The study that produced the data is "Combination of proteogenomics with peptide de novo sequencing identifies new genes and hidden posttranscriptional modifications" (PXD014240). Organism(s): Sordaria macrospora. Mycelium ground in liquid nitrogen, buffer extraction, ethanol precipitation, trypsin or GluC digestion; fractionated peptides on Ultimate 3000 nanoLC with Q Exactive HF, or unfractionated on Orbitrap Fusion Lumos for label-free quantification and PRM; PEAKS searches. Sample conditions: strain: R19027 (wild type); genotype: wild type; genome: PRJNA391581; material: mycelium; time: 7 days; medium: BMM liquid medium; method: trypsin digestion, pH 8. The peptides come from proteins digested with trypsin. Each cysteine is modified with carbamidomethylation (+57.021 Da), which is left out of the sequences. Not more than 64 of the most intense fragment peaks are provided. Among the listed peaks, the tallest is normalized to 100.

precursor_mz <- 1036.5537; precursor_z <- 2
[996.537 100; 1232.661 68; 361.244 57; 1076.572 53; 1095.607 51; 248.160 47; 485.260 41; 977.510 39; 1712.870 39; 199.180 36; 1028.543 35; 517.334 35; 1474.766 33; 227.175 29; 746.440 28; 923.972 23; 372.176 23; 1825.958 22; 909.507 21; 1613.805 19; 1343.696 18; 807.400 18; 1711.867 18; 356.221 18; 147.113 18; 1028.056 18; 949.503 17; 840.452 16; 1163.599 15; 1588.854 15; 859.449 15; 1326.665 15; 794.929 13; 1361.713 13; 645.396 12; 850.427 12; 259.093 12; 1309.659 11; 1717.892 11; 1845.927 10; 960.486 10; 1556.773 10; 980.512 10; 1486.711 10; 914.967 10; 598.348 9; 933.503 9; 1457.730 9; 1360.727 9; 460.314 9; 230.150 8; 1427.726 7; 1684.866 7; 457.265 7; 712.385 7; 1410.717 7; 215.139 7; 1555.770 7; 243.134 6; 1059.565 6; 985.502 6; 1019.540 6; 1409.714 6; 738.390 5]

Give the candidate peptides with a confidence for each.
IIEELNQHVSYTQGVLTK - firm

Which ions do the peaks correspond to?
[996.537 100 y(9); 1232.661 68 y(11); 361.244 57 y(3); 1076.572 53 b(9); 1095.607 51 y(10); 248.160 47 y(2); 485.260 41 b(4); 977.510 39 b(8); 1712.870 39 unassigned; 199.180 36 a(2); 1028.543 35 unassigned; 517.334 35 y(5); 1474.766 33 y(13); 227.175 29 b(2); 746.440 28 y(7); 923.972 23 unassigned; 372.176 23 IEE internal; 1825.958 22 unassigned; 909.507 21 y(8); 1613.805 19 unassigned; 1343.696 18 y(12)-17; 807.400 18 unassigned; 1711.867 18 b(15); 356.221 18 b(3); 147.113 18 y(1); 1028.056 18 parent-17^2; 949.503 17 unassigned; 840.452 16 b(7); 1163.599 15 b(10); 1588.854 15 unassigned; 859.449 15 unassigned; 1326.665 15 b(11); 794.929 13 unassigned; 1361.713 13 unassigned; 645.396 12 y(6); 850.427 12 y(15)-17^2; 259.093 12 EE internal; 1309.659 11 b(11)-17; 1717.892 11 unassigned; 1845.927 10 y(16); 960.486 10 b(8)-17; 1556.773 10 b(13) isotope; 980.512 10 unassigned; 1486.711 10 unassigned; 914.967 10 y(16)-17^2; 598.348 9 b(5); 933.503 9 unassigned; 1457.730 9 y(13)-17; 1360.727 9 y(12); 460.314 9 y(4); 230.150 8 y(2)-18; 1427.726 7 b(12); 1684.866 7 unassigned; 457.265 7 a(4); 712.385 7 b(6); 1410.717 7 b(12)-18 isotope; 215.139 7 LT internal; 1555.770 7 b(13); 243.134 6 IE internal; 1059.565 6 b(9)-17; 985.502 6 unassigned; 1019.540 6 unassigned; 1409.714 6 b(12)-18; 738.390 5 unassigned]